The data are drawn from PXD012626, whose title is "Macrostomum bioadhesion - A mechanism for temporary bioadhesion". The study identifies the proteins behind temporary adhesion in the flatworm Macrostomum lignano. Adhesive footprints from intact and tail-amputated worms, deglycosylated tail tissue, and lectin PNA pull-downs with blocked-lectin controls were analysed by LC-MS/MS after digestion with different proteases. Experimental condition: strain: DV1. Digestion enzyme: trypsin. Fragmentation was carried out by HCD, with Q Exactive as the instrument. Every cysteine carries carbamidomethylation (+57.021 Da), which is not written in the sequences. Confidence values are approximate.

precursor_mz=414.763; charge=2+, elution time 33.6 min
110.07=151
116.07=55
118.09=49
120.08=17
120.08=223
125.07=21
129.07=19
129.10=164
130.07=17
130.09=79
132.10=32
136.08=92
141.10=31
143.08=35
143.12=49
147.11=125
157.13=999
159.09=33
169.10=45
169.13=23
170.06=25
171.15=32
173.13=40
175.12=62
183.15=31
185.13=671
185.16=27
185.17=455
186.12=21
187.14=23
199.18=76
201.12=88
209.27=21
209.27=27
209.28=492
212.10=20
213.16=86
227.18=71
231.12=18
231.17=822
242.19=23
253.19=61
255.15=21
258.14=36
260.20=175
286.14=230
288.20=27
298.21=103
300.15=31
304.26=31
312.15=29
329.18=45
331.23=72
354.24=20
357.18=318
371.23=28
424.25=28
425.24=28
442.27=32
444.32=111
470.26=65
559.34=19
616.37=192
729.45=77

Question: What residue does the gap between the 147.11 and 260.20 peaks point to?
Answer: Observed difference: 113.09. Matching residue: leucine or isoleucine (L/I). Residue mass: 113.08.

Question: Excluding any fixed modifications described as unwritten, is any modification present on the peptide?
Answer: No, none to report.

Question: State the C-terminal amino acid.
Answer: Lysine, i.e. K.

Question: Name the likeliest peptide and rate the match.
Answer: VLGDLAIK
Match probability: 0.99
Alternative assignments: nothing close

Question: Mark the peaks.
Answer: y_1 (147.11) | y_2 (260.20) | y_3 (331.23) | y_4 (444.32) | y_5 (559.34) | y_6 (616.37) | y_7 (729.45) | b_2 (213.16) | y_1-H2O (129.10) | y_1-NH3 (130.09) | a_2 (185.17) | a_3 (242.19)

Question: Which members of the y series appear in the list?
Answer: y1, y2, y3, y4, y5, y6 and y7.

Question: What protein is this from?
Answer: alanine transaminase (A0A1I8GBC8), residues 374 to 381; number of other genes with the same peptide: 3.